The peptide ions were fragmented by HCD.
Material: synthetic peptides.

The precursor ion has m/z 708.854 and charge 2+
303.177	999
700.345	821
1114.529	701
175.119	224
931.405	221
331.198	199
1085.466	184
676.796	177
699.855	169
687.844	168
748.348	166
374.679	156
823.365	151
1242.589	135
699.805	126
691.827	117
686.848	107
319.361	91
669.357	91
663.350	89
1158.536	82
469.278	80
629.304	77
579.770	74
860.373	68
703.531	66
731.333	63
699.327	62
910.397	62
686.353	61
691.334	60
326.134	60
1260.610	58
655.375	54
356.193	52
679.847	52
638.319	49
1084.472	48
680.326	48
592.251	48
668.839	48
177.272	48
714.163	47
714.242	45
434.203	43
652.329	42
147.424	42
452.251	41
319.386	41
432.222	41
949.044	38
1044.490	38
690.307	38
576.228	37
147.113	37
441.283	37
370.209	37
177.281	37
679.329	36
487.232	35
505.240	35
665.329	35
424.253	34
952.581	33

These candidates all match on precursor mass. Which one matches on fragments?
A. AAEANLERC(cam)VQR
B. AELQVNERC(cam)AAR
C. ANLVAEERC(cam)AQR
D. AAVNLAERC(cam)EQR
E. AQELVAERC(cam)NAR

It's D: AAVNLAERC(cam)EQR. Matched b and y ion counts: 5 for A, 2 for B, 5 for C, 10 for D and 2 for E.

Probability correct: 99%
Interpreted peaks:
- 175.119: y1
- 303.177: y2
- 356.193: b4
- 432.222: y3
- 441.283: a5
- 452.251: b5-NH3
- 469.278: b5
- 579.770: y9-NH3 2+
- 592.251: y4
- 629.304: y10-NH3 2+
- 652.329: b7-NH3
- 669.357: b7
- 699.855: p-H2O 2+
- 700.345: p-NH3 2+
- 731.333: y5-NH3
- 748.348: y5
- 860.373: y6-NH3
- 931.405: y7-NH3
- 1044.490: y8-NH3
- 1114.529: b10
- 1158.536: y9-NH3
- 1242.589: b11